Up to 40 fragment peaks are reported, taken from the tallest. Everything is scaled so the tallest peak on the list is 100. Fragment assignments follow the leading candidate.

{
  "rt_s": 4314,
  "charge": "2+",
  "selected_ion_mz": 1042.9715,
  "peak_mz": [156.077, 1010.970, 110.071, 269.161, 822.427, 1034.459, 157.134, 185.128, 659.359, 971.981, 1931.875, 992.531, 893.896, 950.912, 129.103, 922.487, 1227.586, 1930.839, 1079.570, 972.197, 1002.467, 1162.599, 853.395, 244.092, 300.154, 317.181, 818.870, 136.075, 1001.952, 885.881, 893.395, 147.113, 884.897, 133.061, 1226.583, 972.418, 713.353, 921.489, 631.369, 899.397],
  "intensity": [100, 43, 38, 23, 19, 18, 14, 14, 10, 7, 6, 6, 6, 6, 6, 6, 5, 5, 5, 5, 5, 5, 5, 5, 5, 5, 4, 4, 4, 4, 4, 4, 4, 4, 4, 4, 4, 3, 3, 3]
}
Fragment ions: 110.07 immonium H, 136.08 immonium Y, 156.08 y1, 157.13 a2, 185.13 b2, 244.09 int(DQ), 269.16 y2, 300.15 b3, 659.36 y5, 822.43 y6, 893.40 y15++, 893.90 y15++ iso1, 921.49 y7, 950.91 y16++, 992.53 y8, 1010.97 parent-CH4SO++, 1034.46 parent-NH3++, 1079.57 y9, 1162.60 y10-CH4SO, 1226.58 y10, 1227.59 y10 iso1
Rank 1: ALDQSDNDM(ox)SAVYRAYIH
Confidence: secure
Precursor error: +0.7 ppm | Cleavages seen: 10 of 17

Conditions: Species of origin: Homo sapiens. The sample: method: Q Exactive, LC-MS/MS. Fragmentation method: HCD.